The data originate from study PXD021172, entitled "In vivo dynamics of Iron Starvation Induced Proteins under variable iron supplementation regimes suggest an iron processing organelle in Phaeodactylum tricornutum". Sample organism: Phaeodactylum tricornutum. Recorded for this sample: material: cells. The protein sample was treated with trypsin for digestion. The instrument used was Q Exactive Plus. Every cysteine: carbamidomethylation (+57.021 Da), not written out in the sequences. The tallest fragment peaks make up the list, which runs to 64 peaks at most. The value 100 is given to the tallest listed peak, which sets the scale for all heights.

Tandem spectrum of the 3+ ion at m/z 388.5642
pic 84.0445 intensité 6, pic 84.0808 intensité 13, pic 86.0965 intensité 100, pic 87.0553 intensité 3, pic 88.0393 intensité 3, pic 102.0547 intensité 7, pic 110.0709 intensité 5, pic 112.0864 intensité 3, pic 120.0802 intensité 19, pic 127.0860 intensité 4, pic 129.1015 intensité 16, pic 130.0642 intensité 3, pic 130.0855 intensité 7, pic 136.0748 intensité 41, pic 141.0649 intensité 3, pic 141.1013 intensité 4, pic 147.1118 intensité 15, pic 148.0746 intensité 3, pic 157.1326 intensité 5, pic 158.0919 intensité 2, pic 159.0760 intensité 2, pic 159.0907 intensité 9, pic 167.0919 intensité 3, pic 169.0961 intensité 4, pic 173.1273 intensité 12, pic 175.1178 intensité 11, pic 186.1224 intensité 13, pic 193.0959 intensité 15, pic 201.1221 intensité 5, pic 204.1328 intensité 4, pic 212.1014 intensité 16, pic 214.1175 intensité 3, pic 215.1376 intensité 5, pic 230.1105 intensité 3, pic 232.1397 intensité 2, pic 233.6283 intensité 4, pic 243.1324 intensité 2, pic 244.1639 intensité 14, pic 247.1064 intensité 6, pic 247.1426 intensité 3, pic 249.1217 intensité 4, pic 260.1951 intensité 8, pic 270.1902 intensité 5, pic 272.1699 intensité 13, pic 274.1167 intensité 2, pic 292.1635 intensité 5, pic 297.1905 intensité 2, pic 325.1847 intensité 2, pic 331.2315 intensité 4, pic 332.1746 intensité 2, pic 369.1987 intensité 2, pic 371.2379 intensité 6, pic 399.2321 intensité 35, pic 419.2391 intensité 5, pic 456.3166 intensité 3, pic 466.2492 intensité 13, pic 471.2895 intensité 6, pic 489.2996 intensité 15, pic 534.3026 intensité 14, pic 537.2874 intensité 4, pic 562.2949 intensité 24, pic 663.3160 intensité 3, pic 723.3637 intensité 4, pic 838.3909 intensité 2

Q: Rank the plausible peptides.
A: RLEYLGTALK - 0.99

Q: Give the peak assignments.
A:
E-18 immonium 84.0445
K-17 immonium 84.0808
L/I immonium 86.0965
E immonium 102.0547
R-17 immonium 112.0864
b2-17^2 127.0860
y1-18 129.1015
y1-17 130.0855
Y immonium 136.0748
internal GT-18 141.0649
y1 147.1118
internal GT 159.0760
internal GTA-18 212.1014
internal LE-28 215.1376
internal GTA 230.1105
internal LE 243.1324
y2 260.1951
b2 270.1902
y3 331.2315
a3 371.2379
b3 399.2321
y5-18 471.2895
y5 489.2996
a4 534.3026
b4 562.2949
Apparently also in the isolation window: NVIDWAPHGR, charge 3, m/z 388.87; its peaks: y1 175.1178, b2 214.1175, y2 232.1397, y3 369.1987, y4 466.2492, y5 537.2874, y6 723.3637, y7 838.3909